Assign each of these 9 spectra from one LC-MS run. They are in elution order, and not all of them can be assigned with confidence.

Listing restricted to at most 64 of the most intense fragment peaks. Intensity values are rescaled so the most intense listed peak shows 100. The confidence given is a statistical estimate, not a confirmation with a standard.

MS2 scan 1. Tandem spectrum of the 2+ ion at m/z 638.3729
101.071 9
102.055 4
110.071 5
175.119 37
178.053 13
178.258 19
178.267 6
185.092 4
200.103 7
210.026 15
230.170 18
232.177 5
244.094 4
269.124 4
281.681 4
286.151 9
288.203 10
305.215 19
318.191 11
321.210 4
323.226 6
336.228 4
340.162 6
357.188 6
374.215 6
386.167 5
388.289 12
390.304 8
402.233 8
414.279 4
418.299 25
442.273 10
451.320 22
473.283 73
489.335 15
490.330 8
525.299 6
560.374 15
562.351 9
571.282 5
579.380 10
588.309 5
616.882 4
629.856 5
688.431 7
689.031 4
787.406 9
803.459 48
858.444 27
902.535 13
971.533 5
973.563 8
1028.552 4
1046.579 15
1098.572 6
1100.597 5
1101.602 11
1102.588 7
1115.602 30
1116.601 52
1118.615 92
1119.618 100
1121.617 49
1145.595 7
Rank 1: [TMTpro]-LAAQDVAQR
Confidence: 99%
Intensity explained: 36%
Termini: one end was not made by the enzyme
Order not shown by the fragments: none
Peak labels:
y4 473.283
b5 803.459
y1 175.119
y8 858.444
b1 418.299
tag ion 305.215
b2 489.335
b3 560.374
b6 902.535
y2-NH3 286.151
imm Q 101.071
y7 787.406
a1 390.304
b7 973.563
b4 688.431
y3-NH3 357.188
y3 374.215
int. AAQD 386.167
precursor-NH3++ 629.856
y5-NH3 571.282
y5 588.309

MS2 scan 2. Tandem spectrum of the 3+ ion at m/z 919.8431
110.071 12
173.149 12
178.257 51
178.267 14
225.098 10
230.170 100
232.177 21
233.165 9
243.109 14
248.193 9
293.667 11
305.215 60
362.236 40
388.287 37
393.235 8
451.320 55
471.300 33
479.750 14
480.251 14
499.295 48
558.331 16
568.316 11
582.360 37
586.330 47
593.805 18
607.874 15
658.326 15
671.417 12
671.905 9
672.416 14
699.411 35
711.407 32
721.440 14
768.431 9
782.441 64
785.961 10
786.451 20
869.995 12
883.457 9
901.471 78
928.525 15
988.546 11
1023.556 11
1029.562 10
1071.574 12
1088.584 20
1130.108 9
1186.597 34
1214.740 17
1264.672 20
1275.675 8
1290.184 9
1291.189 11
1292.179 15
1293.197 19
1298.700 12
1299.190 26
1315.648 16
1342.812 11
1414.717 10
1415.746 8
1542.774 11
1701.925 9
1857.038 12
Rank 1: [TMTpro]-GHSLSDGLDEVQK[TMTpro]AEMK[TMTpro] via the M+1 peak
Confidence: 99%
Intensity explained: 66%
Order not shown by the fragments: none
Peak labels:
b6 901.471
y4 782.441
tag ion 305.215
y1 451.320
b2 499.295
b3 586.330
b1 362.236
y2 582.360
b4 699.411
b9 1186.597
a2 471.300
y3 711.407
b5 786.451
b9++ 593.805
y5 1214.740
b10 1315.648
a3 558.331
y5++ 607.874
b10++ 658.326
y11++ 928.525
b7++ M+1 480.251
b7++ 479.750
y7++ 721.440
a4 M+1 672.416
a4 671.417
b8 1071.574
imm H 110.071
b3-H2O 568.316
b3++ 293.667
b12 1542.774
y6 1342.812
b14++ 1023.556
y8++ 785.961
int. HS 225.098
b11 1414.717
y13++ 1029.562
y6++ 671.905
b6-H2O 883.457
b5-H2O 768.431

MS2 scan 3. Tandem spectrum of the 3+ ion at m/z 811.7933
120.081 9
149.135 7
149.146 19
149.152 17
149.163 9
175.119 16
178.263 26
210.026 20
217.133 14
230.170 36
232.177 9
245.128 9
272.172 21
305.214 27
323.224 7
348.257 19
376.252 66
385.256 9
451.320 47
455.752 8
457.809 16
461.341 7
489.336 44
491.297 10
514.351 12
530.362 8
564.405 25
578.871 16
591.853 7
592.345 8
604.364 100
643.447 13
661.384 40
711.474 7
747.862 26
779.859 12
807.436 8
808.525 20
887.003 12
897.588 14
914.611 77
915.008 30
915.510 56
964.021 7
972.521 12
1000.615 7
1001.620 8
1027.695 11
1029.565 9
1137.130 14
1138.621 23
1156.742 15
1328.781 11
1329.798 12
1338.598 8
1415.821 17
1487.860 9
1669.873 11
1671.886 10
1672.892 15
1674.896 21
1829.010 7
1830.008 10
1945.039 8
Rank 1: [TMTpro]-AIN[Deamidated]GPTSASGDEIPK[TMTpro]LPR via the M+1 peak
Confidence: 90%
Intensity explained: 56%
Order not shown by the fragments: P5-A8, G10-D11, P14-K15
Peak labels:
b3 604.364
y5 914.611
b1 376.252
y15++ M+1 915.510
b2 489.336
b4 661.384
y15++ 915.008
tag ion 305.214
y2 272.172
a1 348.257
y10 1415.821
y1 175.119
y5++ 457.809
y7++ 578.871
y7 1156.742
y5-NH3 897.588
int. IPK[TMTpro] 643.447
y16++ 972.521
y6++ 514.351
y6 1027.695
y9 1328.781
y15 M+1 1830.008
y3 385.256
int. PK[TMTpro] 530.362
a2 461.341
y15 1829.010

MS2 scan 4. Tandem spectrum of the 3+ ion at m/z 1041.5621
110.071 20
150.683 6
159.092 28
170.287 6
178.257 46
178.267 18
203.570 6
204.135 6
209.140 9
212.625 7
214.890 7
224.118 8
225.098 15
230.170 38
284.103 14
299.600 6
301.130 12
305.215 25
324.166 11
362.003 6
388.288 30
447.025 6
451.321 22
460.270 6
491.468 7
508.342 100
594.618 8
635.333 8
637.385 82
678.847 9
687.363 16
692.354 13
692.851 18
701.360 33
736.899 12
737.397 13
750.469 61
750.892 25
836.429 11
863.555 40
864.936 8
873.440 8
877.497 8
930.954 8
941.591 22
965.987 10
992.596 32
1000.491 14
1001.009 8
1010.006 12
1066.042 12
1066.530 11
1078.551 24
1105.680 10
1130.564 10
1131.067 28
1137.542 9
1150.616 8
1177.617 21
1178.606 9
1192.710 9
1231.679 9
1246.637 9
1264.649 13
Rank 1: WNTEDK[TMTpro]VSHVSTGGGASLELLEGK[TMTpro]
Confidence: 99%
Intensity explained: 62%
Order not shown by the fragments: W1-N2, T3-K6, S11-G13, G14-A16
Peak labels:
y2 508.342
y3 637.385
y4 750.469
y5 863.555
b9++ 701.360
y6 992.596
imm W 159.092
b10++ 750.892
tag ion 305.215
b6 1078.551
y1 451.321
b7 1177.617
imm H 110.071
b9-NH3++ 692.851
int. SH 225.098
b17-H2O++ 1000.491
b2-NH3 284.103
b9-H2O++ 692.354
b8 1264.649
b2 301.130
b18++ 1066.042
int. VSH 324.166
b16++ 965.987
y7 1105.680
b19++ 1130.564
b8-H2O 1246.637
y8 1192.710
b13-NH3++ 864.936
b13++ 873.440

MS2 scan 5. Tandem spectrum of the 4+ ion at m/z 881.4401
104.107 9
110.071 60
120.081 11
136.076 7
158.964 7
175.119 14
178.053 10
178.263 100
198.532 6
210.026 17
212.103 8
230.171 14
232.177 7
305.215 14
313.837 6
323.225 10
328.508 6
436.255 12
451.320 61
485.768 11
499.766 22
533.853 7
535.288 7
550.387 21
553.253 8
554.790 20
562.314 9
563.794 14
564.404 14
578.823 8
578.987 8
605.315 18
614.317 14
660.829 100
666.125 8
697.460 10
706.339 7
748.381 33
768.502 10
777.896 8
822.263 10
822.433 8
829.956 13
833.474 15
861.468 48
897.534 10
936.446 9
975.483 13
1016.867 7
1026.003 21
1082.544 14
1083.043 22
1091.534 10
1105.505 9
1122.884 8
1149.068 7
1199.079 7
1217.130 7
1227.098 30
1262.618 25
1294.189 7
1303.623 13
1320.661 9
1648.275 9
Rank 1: [TMTpro]-QEEGLHAGTMLTTLTAQDPDRYMQQNIR via the M+1 peak
Confidence: 90%
Intensity explained: 53%
Order not shown by the fragments: Q1-E2, E3-G4, T13-D18, P19-D20, R21-I27
Peak labels:
y10++ 660.829
imm H 110.071
b5 861.468
b4 748.381
y21++ 1227.098
y22++ 1262.618
b6++ 499.766
y18++ M+1 1083.043
y17++ 1026.003
y8++ 554.790
b9-H2O++ 605.315
a5 833.474
tag ion 305.215
b8++ 563.794
y1 175.119
y18++ 1082.544
b9++ 614.317
y16++ 975.483
y10-NH3 1303.623
y8-NH3 1091.534
y10 1320.661
b2 562.314
b12-H2O++ 777.896
b20-NH3++ 1199.079
b7++ 535.288
imm Y 136.076

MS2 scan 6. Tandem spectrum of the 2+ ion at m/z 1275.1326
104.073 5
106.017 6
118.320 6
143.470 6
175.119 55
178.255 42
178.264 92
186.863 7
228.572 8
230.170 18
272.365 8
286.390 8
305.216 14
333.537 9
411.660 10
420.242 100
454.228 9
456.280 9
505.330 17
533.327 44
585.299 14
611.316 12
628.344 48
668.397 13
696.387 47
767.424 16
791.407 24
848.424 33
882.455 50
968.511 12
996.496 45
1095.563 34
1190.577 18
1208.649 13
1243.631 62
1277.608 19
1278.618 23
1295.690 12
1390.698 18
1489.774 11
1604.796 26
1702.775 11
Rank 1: [TMTpro]-DLYAN[Deamidated]NVLSGGTTM[Oxidation]YPGIADR
Confidence: 95%
Intensity explained: 62%
Order not shown by the fragments: G10-M14, P16-D20
Peak labels:
b1 420.242
y1 175.119
b5 882.455
y6 628.344
b3 696.387
b6 996.496
b2 533.327
b7 1095.563
y7 791.407
y13-CH4SO M+1 1278.618
y13-CH4SO 1277.608
y12-CH4SO 1190.577
y14-CH4SO 1390.698
a2 505.330
b4 767.424
tag ion 305.216
b8 1208.649
a3 668.397
y6-NH3 611.316
b9 1295.690
y15-CH4SO 1489.774
int. PGIAD 454.228

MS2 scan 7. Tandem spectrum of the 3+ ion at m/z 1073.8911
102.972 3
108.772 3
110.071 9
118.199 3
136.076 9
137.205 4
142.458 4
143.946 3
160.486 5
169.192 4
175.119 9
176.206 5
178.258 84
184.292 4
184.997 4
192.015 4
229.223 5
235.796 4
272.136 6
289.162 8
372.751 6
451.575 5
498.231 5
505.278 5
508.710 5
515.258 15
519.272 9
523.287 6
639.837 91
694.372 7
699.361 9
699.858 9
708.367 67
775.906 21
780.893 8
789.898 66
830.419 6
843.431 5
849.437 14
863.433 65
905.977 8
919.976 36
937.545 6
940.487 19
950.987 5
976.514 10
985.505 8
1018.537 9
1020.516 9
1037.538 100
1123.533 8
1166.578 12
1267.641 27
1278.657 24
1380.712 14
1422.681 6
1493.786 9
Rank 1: [TMTpro]-YLRAEPEDHYFLLTEPPLNTPENR via the M+1 peak
Confidence: 99%
Intensity explained: 73%
Order not shown by the fragments: Y1-E5, P6-D8, L18-T20, P21-E22
Peak labels:
y9 1037.538
b8++ 639.837
b9++ 708.367
b10++ 789.898
b11++ 863.433
b12++ 919.976
y11 1267.641
b8 1278.657
y8 940.487
y4 515.258
y12 1380.712
y10 1166.578
b13++ 976.514
y1 175.119
b9-NH3++ 699.858
imm H 110.071
y13 1493.786
b9-H2O++ 699.361
b14-NH3++ 1018.537
y9-NH3 1020.516
y9++ 519.272
imm Y 136.076
y2 289.162
b10-H2O++ 780.893
int. PPLNT 523.287
b5 937.545
y2-NH3 272.136
y4-NH3 498.231
y7 843.431

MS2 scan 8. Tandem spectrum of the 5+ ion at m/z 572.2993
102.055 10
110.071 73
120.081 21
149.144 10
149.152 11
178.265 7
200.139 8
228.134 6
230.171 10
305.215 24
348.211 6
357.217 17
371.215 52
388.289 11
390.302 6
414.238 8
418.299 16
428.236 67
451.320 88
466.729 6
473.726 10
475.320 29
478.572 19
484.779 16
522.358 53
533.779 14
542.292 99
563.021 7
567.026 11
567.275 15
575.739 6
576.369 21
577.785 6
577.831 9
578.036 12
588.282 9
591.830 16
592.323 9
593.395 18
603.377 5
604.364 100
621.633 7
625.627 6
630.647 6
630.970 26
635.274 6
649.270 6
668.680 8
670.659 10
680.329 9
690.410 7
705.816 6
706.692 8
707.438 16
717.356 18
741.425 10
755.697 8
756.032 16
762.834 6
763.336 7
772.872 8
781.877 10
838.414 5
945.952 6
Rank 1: [TMTpro]-LGEHNIDVLEGNEQFINAAK[TMTpro] with a calcium ion in place of two protons (+37.947 Da); the site is not settled
Confidence: 90%
Peak labels:
b3 604.364
b7++ 542.292
y1 451.320
imm H 110.071
b5++ 428.236
y2 522.358
b4++ 371.215
b2 475.320
tag ion 305.215
imm F 120.081
a3 576.369
y3 593.395
y10++ 717.356
b8++ 591.830
y4 707.438
b6++ 484.779
b1 418.299
b7-NH3++ 533.779
imm E 102.055
y11++ 781.877
b4 741.425
y9-NH3++ 680.329
y11-H2O++ 772.872
int. NI-CO 200.139
y4-NH3 690.410
b14++ 945.952
a1 390.302
int. NI 228.134
y12++ 838.414

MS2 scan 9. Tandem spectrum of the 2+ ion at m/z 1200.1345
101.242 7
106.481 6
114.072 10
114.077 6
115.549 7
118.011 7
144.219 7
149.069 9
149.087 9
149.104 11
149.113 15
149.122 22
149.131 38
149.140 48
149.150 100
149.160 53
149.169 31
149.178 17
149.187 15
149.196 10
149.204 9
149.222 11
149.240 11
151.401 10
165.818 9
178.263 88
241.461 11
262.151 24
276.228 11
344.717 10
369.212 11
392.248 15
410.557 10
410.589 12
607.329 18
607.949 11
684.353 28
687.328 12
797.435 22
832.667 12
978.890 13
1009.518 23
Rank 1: [TMTpro]-SYELPDGQVITIGN[Deamidated]ERFR
Confidence: 65%
Peak labels:
b3 684.353
b6 1009.518
b4 797.435
y4 607.329
b1 392.248

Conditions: Sampled organism(s): Mus musculus. Sample conditions: material: heart. Digestion: trypsin. Fragmentation by HCD; spectra measured on Orbitrap Fusion Lumos.